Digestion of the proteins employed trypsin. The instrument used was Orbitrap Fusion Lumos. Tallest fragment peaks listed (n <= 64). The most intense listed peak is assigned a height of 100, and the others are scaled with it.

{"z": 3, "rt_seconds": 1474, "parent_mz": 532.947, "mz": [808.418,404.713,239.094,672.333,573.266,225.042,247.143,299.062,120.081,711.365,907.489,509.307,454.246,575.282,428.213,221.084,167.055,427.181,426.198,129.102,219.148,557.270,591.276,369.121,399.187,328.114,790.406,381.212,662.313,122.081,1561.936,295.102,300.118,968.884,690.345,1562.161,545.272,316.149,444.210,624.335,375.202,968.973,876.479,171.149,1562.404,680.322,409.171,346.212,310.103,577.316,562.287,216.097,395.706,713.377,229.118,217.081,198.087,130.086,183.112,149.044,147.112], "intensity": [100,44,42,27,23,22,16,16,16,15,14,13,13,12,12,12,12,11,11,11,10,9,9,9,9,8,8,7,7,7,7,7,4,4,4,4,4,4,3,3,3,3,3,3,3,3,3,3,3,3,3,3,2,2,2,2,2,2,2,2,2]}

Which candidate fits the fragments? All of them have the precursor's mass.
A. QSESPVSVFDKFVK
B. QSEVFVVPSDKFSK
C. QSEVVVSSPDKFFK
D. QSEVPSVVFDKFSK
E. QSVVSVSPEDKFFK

Answer: B, QSEVFVVPSDKFSK.

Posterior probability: 99%
Interpreted peaks: 808.418 y7, 404.713 y7^2+, 672.333 b6-H2O, 573.266 b5-H2O, 247.143 internal VF, 120.081 immonium F, 711.365 y6, 907.489 y8, 509.307 y4, 454.246 y8^2+, 575.282 internal PSDKF, 428.213 internal PSDK, 427.181 b4-NH3, 426.198 b4-H2O, 129.102 y1-H2O, 219.148 internal VF-CO, 591.276 b5, 399.187 internal VPSD, 328.114 b3-NH3, 790.406 y7-H2O, 381.212 y3, 662.313 internal PSDKFS, 300.118 internal PSD, 690.345 b6, 316.149 internal SEV, 444.210 b4, 624.335 y5, 346.212 internal VFV, 577.316 y10^2+, 216.097 b2, 395.706 y7-H2O^2+, 229.118 internal EV, 217.081 internal SE, 198.087 b2-H2O, 130.086 y1-NH3, 147.112 y1